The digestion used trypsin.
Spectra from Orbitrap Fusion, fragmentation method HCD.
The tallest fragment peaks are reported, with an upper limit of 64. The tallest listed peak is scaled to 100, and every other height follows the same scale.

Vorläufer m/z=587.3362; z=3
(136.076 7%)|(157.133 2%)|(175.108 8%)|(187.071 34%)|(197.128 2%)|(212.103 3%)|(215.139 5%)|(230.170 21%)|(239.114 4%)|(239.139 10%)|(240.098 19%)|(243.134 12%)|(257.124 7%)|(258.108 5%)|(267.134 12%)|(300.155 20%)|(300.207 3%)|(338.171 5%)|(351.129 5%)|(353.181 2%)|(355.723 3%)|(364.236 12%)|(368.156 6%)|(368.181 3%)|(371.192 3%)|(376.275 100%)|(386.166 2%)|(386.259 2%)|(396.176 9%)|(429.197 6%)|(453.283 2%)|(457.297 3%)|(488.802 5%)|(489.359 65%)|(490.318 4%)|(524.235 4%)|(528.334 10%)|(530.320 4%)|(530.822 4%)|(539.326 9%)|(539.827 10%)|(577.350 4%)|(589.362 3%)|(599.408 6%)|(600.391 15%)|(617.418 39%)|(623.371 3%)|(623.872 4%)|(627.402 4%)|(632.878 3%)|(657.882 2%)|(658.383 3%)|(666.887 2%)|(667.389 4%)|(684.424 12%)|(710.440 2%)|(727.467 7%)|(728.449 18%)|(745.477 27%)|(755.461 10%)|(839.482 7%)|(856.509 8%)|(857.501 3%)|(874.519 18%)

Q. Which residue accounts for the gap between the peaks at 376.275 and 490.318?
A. The match is asparagine (N): gap 114.043, residue mass 114.043.

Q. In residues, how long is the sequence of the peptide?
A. 14 amino acid residues.

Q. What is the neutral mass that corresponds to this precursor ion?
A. With 1.00728 as the proton mass, (m/z − 1.00728) × 3 = 1758.987 Da.

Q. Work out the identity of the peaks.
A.
230.170 intact tag
376.275 y_1
386.259 b_2
457.297 b_3
490.318 y_2
528.334 b_4
577.350 y_3
599.408 a_5
627.402 b_5
684.424 b_6
727.467 a_7
755.461 b_7

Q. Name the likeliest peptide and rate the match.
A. (tmt)-VGAAVGALSNNSNK(tmt) [fairly confident, 90%]

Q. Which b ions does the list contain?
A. b2, b3, b4, b5, b6 and b7.

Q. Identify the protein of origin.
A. Catenin alpha (alpha-Cat, P35220), residues 594 to 607 (not unique: other genes encoding it, 1).